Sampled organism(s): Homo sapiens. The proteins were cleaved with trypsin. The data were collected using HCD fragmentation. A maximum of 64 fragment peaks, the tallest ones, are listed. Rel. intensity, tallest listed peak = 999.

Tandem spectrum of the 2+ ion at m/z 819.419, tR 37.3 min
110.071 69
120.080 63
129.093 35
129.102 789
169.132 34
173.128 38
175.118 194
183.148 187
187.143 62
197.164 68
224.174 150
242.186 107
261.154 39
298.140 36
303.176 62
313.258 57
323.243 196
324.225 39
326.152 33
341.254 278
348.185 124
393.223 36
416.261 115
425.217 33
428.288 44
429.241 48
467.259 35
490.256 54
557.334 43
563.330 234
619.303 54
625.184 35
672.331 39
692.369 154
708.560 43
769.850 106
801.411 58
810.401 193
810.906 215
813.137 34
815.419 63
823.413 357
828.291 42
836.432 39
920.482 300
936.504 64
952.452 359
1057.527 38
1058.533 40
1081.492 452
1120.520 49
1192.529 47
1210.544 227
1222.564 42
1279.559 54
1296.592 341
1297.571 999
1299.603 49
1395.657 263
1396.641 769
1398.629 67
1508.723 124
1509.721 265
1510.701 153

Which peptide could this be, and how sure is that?
KLVSQ[Deamidated]EEMEFIQR
Chance of being right: 90%

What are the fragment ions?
[(120.08, "imm. F"), (175.12, "y_1"), (224.17, "b_2-H2O"), (242.19, "b_2"), (303.18, "y_2"), (313.26, "a_3"), (323.24, "b_3-H2O"), (324.23, "b_3-NH3"), (341.25, "b_3"), (416.26, "y_3"), (428.29, "b_4"), (557.33, "b_5"), (563.33, "y_4"), (692.37, "y_5"), (810.40, "precursor-H2O²⁺"), (810.91, "precursor-NH3²⁺"), (815.42, "b_7"), (823.41, "y_6"), (952.45, "y_7"), (1081.49, "y_8"), (1192.53, "y_9-H2O"), (1210.54, "y_9"), (1222.56, "b_10"), (1279.56, "y_10-H2O"), (1297.57, "y_10"), (1396.64, "y_11"), (1509.72, "y_12")]